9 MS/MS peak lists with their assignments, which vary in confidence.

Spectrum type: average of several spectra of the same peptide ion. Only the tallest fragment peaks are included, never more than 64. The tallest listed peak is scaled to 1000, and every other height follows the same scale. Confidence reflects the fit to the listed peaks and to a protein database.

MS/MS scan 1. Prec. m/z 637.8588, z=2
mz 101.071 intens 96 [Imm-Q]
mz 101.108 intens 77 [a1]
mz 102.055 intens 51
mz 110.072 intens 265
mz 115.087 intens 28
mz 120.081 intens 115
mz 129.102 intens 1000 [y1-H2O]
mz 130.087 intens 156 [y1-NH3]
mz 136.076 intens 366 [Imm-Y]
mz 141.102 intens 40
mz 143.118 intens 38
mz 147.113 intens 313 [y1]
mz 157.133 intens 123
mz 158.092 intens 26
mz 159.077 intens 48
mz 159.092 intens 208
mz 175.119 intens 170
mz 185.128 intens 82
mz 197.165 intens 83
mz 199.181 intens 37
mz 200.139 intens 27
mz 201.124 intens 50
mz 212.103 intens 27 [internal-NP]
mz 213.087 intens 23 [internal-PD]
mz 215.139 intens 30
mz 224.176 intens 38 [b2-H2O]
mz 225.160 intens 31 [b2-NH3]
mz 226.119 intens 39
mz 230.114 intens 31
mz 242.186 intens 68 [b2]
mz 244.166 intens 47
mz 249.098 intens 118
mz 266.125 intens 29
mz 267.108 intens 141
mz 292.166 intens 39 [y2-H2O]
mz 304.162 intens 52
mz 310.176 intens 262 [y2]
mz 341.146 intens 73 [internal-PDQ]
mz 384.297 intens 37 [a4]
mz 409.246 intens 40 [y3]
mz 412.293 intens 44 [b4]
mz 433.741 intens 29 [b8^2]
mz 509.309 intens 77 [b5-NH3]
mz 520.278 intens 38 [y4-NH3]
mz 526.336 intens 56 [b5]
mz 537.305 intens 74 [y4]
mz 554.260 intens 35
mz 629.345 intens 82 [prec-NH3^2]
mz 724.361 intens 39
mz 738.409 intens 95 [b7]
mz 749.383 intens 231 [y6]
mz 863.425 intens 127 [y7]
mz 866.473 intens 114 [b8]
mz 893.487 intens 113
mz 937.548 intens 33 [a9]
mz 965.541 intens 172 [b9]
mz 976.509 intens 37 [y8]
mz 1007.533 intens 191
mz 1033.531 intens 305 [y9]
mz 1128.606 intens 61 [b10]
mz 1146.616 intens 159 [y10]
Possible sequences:
1. KLGLNPDQVYK (prob. 0.99)

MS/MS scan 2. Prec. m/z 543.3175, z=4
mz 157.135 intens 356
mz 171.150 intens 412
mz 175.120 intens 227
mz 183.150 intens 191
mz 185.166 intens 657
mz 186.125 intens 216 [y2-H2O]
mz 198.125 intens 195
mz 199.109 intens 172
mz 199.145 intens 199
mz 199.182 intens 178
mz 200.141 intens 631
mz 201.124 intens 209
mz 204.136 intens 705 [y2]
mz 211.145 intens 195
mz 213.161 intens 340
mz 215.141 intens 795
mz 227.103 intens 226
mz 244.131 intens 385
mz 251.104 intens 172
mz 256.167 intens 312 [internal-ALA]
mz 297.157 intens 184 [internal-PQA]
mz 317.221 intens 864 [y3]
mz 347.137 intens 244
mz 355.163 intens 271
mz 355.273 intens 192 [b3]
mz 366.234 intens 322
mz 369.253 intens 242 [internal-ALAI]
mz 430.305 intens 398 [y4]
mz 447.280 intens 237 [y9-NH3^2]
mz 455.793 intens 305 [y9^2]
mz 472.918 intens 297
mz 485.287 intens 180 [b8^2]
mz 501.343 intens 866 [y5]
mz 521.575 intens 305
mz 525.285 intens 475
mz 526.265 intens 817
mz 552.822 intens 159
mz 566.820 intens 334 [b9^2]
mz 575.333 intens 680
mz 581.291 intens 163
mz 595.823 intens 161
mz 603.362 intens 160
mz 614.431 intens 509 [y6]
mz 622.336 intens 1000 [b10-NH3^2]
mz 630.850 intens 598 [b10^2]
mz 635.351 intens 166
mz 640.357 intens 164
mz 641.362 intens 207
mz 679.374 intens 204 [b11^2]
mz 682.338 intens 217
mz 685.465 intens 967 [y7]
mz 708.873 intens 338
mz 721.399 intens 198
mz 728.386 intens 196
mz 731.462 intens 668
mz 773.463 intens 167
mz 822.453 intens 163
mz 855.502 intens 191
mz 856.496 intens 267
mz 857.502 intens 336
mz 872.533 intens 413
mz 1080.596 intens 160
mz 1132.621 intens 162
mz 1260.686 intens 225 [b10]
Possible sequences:
1. KLIEKIEDYQPQALAILGK (prob. 0.99)

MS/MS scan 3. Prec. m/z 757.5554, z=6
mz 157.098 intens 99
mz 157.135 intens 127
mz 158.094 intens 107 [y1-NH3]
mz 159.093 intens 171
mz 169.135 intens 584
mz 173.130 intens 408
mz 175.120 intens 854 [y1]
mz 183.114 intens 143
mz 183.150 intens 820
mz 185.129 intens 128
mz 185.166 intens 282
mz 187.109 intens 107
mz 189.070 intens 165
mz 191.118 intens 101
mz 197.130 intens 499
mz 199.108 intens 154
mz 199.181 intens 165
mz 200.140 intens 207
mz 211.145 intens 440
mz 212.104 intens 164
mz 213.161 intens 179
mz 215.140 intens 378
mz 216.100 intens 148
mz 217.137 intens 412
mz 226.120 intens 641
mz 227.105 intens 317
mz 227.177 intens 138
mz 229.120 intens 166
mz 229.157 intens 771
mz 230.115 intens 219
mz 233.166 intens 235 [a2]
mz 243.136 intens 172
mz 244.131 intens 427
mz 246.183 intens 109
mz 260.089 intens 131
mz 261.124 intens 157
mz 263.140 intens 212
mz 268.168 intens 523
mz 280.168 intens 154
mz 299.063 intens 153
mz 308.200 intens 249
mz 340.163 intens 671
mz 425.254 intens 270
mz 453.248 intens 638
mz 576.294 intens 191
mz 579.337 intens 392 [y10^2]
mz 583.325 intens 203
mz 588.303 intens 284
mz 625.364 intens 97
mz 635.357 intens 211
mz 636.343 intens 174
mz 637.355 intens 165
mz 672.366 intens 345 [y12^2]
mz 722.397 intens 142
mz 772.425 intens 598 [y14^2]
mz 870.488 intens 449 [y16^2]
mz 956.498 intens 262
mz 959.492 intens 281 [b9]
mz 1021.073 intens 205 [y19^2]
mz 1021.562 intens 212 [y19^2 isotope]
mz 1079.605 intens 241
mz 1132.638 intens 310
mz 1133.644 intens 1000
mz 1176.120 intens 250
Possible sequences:
1. LFADEGLNVMLVGDSLGMTVQGHDSTLPVTVADIAYHTAAVRR (prob. 0.60)

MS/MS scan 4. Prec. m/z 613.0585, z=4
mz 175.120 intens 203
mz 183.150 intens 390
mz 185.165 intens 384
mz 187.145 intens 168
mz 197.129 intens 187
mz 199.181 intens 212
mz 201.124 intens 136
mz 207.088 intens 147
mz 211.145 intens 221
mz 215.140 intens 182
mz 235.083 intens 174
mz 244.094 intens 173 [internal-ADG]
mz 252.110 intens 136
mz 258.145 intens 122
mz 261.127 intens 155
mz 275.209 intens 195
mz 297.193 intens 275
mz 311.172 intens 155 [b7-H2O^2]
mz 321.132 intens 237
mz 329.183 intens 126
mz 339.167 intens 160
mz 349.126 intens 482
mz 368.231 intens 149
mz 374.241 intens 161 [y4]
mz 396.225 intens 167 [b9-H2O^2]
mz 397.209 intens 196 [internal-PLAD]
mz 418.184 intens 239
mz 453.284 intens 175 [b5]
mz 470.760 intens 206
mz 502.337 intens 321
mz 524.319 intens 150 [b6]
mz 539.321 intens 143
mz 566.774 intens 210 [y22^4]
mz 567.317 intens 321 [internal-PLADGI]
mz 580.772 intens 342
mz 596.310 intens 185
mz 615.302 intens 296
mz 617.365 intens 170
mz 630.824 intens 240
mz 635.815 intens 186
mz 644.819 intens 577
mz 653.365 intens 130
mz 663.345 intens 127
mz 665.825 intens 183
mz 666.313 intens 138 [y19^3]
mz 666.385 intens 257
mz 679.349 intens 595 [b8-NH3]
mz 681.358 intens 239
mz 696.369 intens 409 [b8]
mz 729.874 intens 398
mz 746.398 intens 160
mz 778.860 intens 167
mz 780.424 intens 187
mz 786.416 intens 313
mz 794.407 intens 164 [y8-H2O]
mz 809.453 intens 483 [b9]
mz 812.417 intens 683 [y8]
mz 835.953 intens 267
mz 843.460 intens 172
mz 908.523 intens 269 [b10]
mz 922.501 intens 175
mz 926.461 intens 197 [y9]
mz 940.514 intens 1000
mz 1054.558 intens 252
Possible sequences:
1. KGGPLADGIVITPSH[Phospho]NPPEDGGIK (prob. 0.90)

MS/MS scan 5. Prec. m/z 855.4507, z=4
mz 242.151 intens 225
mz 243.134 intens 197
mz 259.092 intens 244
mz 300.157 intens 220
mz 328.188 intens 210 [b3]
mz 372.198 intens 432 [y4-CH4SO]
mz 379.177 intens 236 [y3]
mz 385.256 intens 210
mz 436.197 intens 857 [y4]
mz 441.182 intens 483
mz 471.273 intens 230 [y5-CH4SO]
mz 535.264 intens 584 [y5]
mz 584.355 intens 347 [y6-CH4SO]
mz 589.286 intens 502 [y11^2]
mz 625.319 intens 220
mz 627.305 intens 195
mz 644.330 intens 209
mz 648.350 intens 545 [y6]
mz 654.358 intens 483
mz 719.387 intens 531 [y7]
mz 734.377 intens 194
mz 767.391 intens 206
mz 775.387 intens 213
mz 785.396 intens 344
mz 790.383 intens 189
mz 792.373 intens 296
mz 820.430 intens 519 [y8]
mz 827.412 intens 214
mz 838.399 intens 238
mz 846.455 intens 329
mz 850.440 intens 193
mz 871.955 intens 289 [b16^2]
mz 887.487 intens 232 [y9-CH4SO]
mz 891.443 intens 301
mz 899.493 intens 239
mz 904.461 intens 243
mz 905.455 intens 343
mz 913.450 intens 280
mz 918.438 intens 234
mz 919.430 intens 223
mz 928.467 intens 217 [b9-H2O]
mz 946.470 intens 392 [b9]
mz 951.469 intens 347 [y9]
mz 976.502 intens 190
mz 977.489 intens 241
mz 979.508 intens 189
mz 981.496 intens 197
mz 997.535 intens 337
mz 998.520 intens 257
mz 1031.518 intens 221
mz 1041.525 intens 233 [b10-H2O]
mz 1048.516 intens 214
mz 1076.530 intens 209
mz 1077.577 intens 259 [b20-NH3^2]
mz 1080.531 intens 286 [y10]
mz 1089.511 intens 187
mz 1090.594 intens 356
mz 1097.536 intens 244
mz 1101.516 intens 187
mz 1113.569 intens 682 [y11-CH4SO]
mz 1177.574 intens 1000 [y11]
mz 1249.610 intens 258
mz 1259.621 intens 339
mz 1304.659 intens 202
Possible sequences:
1. LDVSTTESLLIDKAQQLTLTAPEMTALVGGM[Oxidation]R (prob. 0.90)

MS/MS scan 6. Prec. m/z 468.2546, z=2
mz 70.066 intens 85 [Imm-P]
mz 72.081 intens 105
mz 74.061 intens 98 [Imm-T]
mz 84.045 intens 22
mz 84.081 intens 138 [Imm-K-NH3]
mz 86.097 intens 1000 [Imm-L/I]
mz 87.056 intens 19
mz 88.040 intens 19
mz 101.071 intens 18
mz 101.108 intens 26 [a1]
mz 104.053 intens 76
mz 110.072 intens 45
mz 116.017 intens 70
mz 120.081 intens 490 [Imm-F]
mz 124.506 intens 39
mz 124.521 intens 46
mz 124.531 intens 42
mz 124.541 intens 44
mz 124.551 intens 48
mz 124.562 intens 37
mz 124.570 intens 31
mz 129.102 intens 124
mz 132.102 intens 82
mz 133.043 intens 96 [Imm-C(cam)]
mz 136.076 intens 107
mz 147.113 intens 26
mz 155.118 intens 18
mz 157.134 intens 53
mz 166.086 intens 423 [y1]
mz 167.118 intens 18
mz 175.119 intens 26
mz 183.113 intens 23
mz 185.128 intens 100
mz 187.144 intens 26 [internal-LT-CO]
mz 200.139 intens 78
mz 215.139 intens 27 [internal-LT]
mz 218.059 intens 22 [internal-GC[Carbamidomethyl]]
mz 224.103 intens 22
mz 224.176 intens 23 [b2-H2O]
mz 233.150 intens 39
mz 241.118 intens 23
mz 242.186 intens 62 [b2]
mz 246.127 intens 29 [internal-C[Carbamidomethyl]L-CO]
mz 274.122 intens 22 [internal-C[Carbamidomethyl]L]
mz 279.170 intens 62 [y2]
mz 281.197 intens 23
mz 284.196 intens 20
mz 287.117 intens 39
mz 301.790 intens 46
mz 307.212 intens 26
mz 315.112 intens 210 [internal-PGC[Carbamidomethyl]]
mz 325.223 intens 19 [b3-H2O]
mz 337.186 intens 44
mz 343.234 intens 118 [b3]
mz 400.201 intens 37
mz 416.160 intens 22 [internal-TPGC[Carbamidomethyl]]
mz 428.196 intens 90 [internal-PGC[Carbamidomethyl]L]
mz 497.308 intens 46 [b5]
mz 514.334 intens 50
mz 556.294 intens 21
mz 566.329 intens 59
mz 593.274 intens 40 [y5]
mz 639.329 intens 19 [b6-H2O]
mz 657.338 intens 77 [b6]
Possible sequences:
1. KLTPGC[Carbamidomethyl]LF (prob. 0.99)

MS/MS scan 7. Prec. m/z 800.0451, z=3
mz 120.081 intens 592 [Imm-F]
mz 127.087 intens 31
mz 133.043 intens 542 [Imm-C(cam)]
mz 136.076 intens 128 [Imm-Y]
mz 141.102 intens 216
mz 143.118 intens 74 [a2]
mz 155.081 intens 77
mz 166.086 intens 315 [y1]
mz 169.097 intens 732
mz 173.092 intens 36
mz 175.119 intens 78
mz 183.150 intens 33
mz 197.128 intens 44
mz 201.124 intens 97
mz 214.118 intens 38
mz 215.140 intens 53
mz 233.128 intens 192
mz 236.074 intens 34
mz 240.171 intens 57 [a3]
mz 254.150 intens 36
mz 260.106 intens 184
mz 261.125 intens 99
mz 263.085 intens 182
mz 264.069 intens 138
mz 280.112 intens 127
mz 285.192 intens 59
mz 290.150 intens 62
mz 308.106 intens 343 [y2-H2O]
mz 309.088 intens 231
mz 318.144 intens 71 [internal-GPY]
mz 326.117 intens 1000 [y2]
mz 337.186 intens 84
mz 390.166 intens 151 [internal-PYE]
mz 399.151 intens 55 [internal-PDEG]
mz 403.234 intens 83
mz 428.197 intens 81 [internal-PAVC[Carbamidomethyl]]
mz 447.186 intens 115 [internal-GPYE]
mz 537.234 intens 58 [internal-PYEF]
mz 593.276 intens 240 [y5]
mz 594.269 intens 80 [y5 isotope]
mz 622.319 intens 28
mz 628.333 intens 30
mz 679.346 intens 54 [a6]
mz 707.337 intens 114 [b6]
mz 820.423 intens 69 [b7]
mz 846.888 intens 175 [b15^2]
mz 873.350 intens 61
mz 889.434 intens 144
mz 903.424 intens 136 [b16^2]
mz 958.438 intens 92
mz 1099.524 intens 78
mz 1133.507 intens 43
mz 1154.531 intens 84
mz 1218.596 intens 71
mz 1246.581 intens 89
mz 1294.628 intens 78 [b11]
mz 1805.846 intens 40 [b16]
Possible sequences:
1. LGPYEFIC[Carbamidomethyl]TGRPDEGIPAVC[Carbamidomethyl]F (prob. 0.90)

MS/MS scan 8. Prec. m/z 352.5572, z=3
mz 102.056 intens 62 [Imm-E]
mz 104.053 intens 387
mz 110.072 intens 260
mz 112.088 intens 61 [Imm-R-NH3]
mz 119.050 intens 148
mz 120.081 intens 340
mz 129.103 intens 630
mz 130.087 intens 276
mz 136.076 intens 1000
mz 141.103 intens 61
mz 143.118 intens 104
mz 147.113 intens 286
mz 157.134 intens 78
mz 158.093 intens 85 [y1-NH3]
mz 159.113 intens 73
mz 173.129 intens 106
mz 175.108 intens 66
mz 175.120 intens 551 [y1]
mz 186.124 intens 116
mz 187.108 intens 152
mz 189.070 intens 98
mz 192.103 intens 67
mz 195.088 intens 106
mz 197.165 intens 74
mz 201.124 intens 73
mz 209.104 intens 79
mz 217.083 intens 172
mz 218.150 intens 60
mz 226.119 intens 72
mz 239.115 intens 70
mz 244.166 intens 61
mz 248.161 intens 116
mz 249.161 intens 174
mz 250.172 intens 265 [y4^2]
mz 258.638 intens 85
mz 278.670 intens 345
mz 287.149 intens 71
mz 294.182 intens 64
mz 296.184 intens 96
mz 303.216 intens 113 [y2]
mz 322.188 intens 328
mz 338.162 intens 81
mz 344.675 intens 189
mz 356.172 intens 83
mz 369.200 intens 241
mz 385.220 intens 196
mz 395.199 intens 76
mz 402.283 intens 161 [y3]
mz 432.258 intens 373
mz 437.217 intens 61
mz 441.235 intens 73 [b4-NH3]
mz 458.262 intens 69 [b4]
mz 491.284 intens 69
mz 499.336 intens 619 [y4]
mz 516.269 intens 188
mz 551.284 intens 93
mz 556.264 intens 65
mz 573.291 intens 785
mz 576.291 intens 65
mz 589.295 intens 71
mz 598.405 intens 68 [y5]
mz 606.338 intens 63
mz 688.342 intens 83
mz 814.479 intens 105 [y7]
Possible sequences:
1. KISEVPVKR (prob. 0.99)

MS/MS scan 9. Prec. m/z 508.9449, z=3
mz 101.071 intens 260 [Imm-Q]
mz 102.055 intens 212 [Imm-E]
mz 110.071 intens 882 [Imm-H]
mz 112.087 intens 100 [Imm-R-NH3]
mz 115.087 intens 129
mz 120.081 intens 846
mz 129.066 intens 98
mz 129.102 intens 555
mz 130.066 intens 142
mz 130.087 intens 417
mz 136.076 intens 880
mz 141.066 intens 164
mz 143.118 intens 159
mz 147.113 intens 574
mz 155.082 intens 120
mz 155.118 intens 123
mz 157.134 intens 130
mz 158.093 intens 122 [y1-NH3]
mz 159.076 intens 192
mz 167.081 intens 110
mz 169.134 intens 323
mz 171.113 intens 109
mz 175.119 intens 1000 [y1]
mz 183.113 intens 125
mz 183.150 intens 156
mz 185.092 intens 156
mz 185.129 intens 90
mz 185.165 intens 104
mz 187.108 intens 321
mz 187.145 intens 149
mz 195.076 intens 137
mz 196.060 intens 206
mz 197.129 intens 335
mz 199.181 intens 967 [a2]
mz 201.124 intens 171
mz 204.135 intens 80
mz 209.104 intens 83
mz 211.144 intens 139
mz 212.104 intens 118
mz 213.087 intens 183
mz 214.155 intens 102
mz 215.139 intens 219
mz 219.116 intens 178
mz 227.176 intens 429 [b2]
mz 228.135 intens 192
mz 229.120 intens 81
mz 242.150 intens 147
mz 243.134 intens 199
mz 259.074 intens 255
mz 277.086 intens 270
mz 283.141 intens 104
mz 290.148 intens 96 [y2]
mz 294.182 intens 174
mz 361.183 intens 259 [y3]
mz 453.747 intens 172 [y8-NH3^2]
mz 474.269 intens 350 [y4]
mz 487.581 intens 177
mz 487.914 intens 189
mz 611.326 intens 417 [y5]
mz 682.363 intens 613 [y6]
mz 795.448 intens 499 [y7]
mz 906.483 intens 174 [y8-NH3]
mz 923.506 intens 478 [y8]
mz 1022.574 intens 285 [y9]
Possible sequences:
1. LLEM[Oxidation]VQLAHLADR (prob. 0.99)

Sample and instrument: The biological material was derived from Escherichia coli. Fragmentation mode: HCD.